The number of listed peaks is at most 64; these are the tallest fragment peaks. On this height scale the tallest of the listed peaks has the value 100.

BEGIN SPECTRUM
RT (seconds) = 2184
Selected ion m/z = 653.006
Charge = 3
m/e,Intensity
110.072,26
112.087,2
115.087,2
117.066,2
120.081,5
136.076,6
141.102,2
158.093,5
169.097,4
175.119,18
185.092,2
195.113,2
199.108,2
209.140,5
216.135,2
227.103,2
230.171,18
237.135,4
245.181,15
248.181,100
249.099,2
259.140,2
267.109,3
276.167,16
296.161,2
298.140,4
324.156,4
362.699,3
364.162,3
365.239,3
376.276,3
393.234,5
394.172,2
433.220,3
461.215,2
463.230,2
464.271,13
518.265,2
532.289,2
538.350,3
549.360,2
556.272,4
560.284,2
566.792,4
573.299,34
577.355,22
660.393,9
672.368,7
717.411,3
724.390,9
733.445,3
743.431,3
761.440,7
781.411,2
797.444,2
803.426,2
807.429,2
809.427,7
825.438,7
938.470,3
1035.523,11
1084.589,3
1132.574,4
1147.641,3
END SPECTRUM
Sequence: (+229.16)-YALM(+15.99)TPPEHVPAETR, probability 99%
PTMs: a TMT 6/10/11-plex tag on the N-terminus and oxidation on M4 | Formula: C84[13C]4H138N21[15N]O26S | Theoretical neutral mass: 1955.9978 Da | Bonds covered: 12 of 14 | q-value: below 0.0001 | Precursor neutral mass: 1955.996 Da | Order not shown by the fragments: P11-E13
Labelled peaks:
imm. H: 110.07
imm. R-NH3: 112.09
imm. Y: 136.08
internal-PA-CO: 141.10
y1-NH3: 158.09
internal-PA: 169.10
y1: 175.12
internal-PP: 195.11
internal-TP: 199.11
internal-HV-CO: 209.14
internal-PE: 227.10
cleaved tag: 230.17
internal-HV: 237.14
internal-EH-H2O: 249.10
y2-NH3: 259.14
internal-EH: 267.11
y2: 276.17
internal-TPP: 296.16
internal-PAE: 298.14
internal-PPE: 324.16
internal-PEH: 364.16
a1: 365.24
b1: 393.23
internal-PPEH: 461.22
internal-PEHV: 463.23
b2: 464.27
y9++: 518.27
a3: 549.36
y5-NH3: 556.27
internal-PPEHV: 560.28
y10++: 566.79
y5: 573.30
b3: 577.36
b4-CH4SO: 660.39
y6: 672.37
b4: 724.39
b5-CH4SO: 761.44
a5: 797.44
b5-H2O: 807.43
y7: 809.43
b5: 825.44
y8: 938.47
y9: 1035.52
b8-CH4SO: 1084.59
y10: 1132.57

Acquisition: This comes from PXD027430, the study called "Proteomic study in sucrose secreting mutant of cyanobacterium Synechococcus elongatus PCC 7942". Taxonomy: Synechococcus elongatus PCC 7942 = FACHB-805. The sample: strain: PCC 7942. Digest: trypsin. Instrument of acquisition: Q Exactive HF.